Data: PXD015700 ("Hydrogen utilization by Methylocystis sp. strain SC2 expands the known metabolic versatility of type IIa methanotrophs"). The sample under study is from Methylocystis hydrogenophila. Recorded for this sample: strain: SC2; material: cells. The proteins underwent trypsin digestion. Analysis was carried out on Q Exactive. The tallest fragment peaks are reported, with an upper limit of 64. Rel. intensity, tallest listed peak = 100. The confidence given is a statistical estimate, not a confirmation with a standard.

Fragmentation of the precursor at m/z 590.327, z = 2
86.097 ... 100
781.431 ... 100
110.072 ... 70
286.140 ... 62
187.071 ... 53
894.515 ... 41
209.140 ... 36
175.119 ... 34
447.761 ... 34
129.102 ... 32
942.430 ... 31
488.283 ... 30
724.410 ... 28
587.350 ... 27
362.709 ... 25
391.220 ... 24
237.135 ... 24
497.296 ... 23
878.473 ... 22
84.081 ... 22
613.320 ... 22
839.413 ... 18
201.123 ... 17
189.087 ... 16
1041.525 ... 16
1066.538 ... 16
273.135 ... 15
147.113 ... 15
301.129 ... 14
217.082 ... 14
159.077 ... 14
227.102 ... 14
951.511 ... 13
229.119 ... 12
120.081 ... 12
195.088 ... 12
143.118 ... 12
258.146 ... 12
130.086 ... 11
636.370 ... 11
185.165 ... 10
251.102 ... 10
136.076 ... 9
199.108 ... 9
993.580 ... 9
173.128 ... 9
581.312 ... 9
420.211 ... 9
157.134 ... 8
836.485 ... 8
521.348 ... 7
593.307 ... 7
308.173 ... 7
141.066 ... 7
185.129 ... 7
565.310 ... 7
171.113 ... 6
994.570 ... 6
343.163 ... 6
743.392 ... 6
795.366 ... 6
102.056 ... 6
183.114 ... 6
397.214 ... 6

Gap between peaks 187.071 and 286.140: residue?
Gap 99.069: valine (V), residue mass 99.068.

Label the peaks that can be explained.
y1 175.119
y4 488.283
y5 587.350
y6 724.410
y6++ 362.709
y7 781.431
y7++ 391.220
y8 894.515
y8++ 447.761
y9 993.580
y9++ 497.296
b2 187.071
b3 286.140
b6 593.307
a2 159.077
a3 258.146
a6 565.310
int IG-CO 143.118
int AL-CO 157.134
int IG 171.113
int AL 185.129
int GH 195.088
int EV-CO 201.123
int HV-CO 209.140
int EV 229.119
int HV 237.135
int IGH 308.173
imm. L/I 86.097
imm. E 102.056
imm. H 110.072

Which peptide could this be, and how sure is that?
- GEVIGHVALER - 99%